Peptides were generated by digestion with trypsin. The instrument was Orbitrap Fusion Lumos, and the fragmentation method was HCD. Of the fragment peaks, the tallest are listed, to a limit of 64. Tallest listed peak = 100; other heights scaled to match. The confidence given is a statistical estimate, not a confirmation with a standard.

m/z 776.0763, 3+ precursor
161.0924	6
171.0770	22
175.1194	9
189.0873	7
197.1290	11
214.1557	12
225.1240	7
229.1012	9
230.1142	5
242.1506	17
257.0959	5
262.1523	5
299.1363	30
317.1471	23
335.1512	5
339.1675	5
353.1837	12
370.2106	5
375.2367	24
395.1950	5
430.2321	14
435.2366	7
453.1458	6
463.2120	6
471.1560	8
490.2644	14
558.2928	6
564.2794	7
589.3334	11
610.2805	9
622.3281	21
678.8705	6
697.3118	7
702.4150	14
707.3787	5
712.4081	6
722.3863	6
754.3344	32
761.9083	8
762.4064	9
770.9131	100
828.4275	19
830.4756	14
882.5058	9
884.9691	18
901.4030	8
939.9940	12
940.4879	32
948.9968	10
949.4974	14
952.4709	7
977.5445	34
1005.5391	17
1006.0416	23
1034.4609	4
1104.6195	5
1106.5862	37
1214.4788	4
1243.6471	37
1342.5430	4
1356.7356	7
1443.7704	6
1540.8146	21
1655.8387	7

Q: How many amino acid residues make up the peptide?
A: It has 20 residues.

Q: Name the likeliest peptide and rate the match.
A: {"STQLQIDPSLHEFQLVDLSR": "99%"}

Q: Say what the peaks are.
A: 770.91 y13++, 1106.59 y9, 1243.65 y10, 977.54 y8, 940.49 y16-NH3++, 299.14 b3-H2O, 375.24 y3, 1006.04 y17++ M+1, 317.15 b3, 171.08 b2-H2O, 622.33 y10++, 1540.81 y13, 828.43 y14++, 884.97 y15++, 242.15 internal QL, 1005.54 y17++, 490.26 y4, 830.48 y7, 949.50 y16++ M+1, 702.42 y6, 430.23 b4, 214.16 internal QL-CO, 939.99 y16-H2O++, 589.33 y5, 949.00 y16++, 762.41 y13-NH3++, 175.12 y1, 761.91 y13-H2O++, 1655.84 y14, 564.28 internal PSLHE, 435.24 internal PSLH, 952.47 b9-H2O, 1356.74 y11, 189.09 b2, 678.87 y11++, 161.09 a2, 1443.77 y12, 558.29 b5, 722.39 y12++, 370.21 internal QLQ, 230.11 internal TQ, 262.15 y2

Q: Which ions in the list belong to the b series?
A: b2, b3, b4 and b5.

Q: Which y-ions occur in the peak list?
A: y1, y2, y3, y4, y5, y6, y7, y8, y9, y10, y11, y12, y13, y14, y15, y16 and y17.

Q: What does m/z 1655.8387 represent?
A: What appears at m/z 1655.8387 is y14, namely the last 14 residues (DPSLHEFQLVDLSR), charge 1+.